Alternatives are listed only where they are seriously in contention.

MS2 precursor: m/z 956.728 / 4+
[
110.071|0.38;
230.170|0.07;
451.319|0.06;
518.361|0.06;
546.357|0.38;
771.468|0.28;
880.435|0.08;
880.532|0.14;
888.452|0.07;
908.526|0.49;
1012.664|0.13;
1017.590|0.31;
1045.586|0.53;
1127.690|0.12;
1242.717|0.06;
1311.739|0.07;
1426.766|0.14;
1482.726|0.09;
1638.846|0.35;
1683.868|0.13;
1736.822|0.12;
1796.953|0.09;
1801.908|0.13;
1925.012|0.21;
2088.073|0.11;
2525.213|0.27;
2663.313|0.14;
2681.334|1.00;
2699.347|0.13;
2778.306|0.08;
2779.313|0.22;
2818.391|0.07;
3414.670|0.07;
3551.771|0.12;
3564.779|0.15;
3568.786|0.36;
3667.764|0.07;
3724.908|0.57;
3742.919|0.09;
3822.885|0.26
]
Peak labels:
y1 +K[TMTpro]: 451.319
y3 +EK[TMTpro]: 1012.664
y4 +D: 1127.690
y5 +D: 1242.717
y9: 1736.822
y18: 2779.313
b3 +[TMTpro]-AGI: 546.357
b5 +PQ: 771.468
b6 +H: 908.526
b7 +H: 1045.586
b13: 1683.868
b14 +L: 1796.953
b15 +Q: 1925.012
b16 +Y: 2088.073
y6-H3PO4: 1311.739
y7-H3PO4: 1426.766
y9-H3PO4: 1638.846
y10-H3PO4: 1801.908
y18-H3PO4: 2681.334
y19-H3PO4: 2818.391
a3: 518.361
a6: 880.532
a7: 1017.590
imm H: 110.071
Best match: [TMTpro]-AGIPQHHPPMAQNLQYPDDS[Phospho]DDEK[TMTpro]K[TMTpro]
Conf.: 98%
Modifications: a TMTpro tag on the N-terminus, phosphorylation on S20, a TMTpro tag on K24 and a TMTpro tag on K25
Formula: C145[13C]21H259N38[15N]6O54PS
Explained intensity: 68%
Precursor neutral mass: 3822.883 Da

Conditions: Species of origin: Rattus norvegicus. Sample details: material: hippocampus; time: young adult (8 weeks old at start); tmt mix: ethanol gavage and water gavage rats; fraction: 20. For digestion, trypsin was used. The instrument in this experiment was Q Exactive HF.